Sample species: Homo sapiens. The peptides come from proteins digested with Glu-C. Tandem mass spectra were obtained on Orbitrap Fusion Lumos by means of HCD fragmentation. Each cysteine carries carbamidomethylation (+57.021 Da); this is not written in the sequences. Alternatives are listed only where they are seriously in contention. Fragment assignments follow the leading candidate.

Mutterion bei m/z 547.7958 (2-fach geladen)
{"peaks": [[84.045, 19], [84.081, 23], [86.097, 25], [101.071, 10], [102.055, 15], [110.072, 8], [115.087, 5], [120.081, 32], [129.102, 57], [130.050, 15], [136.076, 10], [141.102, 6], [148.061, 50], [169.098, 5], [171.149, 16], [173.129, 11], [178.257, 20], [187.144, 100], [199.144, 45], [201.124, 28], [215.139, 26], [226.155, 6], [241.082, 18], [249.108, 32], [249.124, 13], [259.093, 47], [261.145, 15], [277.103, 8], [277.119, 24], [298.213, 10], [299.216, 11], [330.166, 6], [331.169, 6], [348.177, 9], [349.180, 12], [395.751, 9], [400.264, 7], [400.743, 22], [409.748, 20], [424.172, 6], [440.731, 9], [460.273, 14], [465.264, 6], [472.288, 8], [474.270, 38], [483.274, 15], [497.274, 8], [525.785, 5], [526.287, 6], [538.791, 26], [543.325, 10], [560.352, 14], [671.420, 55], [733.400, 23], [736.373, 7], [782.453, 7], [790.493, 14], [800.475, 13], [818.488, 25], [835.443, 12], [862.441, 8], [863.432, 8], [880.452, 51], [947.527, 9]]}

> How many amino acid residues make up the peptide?
9 residues.

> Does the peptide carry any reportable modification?
No modifications to list.

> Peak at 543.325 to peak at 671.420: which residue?
A residue mass of 128.095, that of lysine (K), matches the observed gap of 128.095.

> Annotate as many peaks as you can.
- y1 +E, 148.06
- y2 +E, 277.10
- y3 +F, 424.17
- y7, 880.45
- y7^2+, 440.73
- y8^2+ +L, 497.27
- b2 +TL, 215.14
- b4 +TR, 472.29
- b5 +A, 543.33
- b6 +K, 671.42
- b7 +F, 818.49
- b7^2+, 409.75
- b8 +E, 947.53
- b8^2+, 474.27
- y1-18, 130.05
- y2-18, 259.09
- y7-18, 862.44
- y7-17, 863.43
- b7-18, 800.48
- b7-18^2+, 400.74
- b8-18^2+, 465.26
- a2, 187.14
- a7, 790.49
- prec-18^2+, 538.79
- int. FE-28, 249.12
- int. FE, 277.12
- Imm-E-18, 84.05
- Imm-K-17, 84.08
- Imm-L/I, 86.10
- Imm-E, 102.06
- Imm-F, 120.08

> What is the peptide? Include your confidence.
TLTRAKFEE, confident, 99%

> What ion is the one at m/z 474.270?
That's b8^2+ at m/z 474.270, in other words the first 8 residues (TLTRAKFE), charge 2+.